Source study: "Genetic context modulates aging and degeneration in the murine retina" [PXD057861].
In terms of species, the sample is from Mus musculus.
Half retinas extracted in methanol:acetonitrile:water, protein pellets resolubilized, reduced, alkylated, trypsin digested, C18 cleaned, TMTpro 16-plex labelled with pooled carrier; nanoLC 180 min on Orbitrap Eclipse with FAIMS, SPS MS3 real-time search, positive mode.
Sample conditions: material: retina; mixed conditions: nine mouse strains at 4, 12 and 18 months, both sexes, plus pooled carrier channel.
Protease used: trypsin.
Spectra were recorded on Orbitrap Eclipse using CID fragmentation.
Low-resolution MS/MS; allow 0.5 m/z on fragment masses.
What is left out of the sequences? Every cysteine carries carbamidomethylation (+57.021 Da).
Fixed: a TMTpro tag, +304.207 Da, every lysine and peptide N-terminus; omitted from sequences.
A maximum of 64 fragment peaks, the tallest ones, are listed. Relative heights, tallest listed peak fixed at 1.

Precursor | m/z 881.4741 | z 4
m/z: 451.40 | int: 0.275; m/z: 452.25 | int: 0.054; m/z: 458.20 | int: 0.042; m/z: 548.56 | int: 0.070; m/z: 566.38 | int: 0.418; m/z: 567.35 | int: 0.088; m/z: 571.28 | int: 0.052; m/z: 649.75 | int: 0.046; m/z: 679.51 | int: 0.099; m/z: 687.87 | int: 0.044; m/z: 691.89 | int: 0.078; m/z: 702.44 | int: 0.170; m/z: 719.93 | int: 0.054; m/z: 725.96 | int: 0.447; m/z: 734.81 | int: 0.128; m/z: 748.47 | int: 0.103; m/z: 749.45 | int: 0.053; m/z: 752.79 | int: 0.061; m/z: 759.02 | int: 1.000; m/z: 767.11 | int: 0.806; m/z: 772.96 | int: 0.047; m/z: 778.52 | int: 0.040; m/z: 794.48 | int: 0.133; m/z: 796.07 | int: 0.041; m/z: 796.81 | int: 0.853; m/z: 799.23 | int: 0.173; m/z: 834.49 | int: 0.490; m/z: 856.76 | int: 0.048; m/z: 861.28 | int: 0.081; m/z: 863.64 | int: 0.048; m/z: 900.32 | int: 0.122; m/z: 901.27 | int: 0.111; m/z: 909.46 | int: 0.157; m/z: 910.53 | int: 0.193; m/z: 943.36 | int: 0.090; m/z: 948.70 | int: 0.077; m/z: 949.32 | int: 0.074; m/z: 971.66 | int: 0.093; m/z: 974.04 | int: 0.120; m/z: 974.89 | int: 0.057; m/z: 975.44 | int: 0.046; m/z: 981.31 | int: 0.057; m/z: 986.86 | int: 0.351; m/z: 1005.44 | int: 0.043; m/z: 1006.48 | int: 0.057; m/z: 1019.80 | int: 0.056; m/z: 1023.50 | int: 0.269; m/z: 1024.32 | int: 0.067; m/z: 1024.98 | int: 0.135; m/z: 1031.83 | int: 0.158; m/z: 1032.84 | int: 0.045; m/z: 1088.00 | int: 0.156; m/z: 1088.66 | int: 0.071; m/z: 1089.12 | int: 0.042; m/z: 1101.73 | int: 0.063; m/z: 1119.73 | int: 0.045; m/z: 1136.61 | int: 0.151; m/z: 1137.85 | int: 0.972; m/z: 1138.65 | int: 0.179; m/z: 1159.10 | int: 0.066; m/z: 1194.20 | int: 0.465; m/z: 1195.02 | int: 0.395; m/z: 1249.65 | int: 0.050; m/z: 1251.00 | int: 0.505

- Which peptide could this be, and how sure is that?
  TDM(+15.99)ESSKEPGLFDLVIINDDLDK (confident, 99%)

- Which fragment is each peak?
  451.40 = y1; 452.25 = y1 13C; 566.38 = y2; 567.35 = y2 13C; 679.51 = y3; 702.44 = b7^2; 767.11 = b8^2; 794.48 = y4; 900.32 = b11^2; 909.46 = y5; 974.04 = b12^2; 1005.44 = y6-18; 1006.48 = y6-17; 1023.50 = y6; 1024.32 = y6 13C; 1031.83 = b13^2; 1088.00 = b14^2; 1136.61 = y7; 1137.85 = b15^2; 1194.20 = b16^2; 1249.65 = y8; 1251.00 = b17^2

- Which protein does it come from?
  Guanylate kinase (Guk1, Q64520), residues 154 to 176.

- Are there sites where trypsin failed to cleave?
  1 (after K7).

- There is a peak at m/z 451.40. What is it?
  At m/z 451.40: y1, corresponding to the last residue (K), charge 1+.